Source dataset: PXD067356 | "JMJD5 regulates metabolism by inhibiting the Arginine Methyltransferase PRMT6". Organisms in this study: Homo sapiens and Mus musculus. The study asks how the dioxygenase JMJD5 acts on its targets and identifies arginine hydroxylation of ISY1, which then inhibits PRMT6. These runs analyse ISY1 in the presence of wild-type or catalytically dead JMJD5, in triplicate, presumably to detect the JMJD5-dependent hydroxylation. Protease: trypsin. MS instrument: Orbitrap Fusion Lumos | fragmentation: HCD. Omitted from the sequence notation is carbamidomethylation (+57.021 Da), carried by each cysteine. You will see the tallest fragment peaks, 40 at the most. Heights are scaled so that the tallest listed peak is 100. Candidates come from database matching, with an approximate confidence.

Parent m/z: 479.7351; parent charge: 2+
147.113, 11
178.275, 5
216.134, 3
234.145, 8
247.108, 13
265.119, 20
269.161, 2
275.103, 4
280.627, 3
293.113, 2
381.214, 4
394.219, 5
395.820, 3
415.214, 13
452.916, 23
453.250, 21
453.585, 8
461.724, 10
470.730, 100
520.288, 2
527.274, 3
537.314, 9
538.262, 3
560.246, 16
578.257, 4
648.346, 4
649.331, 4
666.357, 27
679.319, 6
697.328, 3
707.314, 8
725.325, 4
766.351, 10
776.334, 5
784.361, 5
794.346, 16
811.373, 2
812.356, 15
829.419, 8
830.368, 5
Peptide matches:
* EYERFSK	secure, 99%
Molecular formula: C43H63N11O14
Cleavages seen: 6 of 6
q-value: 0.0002
Precursor neutral mass: 957.456 Da
Residues whose order the peaks leave open: none
Assignments:
147.113 y1
216.134 y2-H2O
234.145 y2
265.119 a2
269.161 y4 2+
275.103 b2-H2O
280.627 b4-H2O 2+
293.113 b2
381.214 y3
415.214 y6 2+
470.730 precursor-H2O 2+
520.288 y4-NH3
537.314 y4
560.246 b4-H2O
578.257 b4
648.346 y5-H2O
649.331 y5-NH3
666.357 y5
697.328 a5
707.314 b5-H2O
725.325 b5
784.361 a6
794.346 b6-H2O
812.356 b6
829.419 y6